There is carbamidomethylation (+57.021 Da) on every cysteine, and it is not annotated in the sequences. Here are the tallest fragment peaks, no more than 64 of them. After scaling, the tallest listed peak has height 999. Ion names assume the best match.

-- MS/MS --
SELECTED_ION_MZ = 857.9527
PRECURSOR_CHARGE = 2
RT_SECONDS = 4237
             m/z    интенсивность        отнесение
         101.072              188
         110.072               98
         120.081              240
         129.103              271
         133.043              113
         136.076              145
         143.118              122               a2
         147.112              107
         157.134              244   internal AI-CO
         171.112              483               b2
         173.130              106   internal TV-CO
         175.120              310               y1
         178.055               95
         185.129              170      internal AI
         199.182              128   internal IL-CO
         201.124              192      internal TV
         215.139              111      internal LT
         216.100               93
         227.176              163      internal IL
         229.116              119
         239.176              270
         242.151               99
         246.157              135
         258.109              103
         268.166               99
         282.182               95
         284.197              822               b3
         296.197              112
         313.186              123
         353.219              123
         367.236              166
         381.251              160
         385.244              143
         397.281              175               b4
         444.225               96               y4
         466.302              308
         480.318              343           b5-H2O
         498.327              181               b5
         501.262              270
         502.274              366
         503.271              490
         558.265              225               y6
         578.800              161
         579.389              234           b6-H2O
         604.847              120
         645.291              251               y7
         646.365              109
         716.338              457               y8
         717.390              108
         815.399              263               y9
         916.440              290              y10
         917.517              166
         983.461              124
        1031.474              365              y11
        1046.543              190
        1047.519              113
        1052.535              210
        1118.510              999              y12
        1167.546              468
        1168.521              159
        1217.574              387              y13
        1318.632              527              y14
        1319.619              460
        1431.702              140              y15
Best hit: VAILTVSDTVASGGGPDR (prob. 99%)
Modified residues: none
Calculated mass: 1713.8897 Da
Share of listed intensity explained: 53%
Measured neutral mass: 1713.891 Da
Order not fixed by the main ion series: V1-A2, G15-D17

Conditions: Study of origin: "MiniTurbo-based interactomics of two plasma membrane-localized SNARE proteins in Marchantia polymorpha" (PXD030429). Taxon: Marchantia polymorpha. Cleavage enzyme: trypsin. Acquisition details: instrument Q Exactive, fragmentation HCD.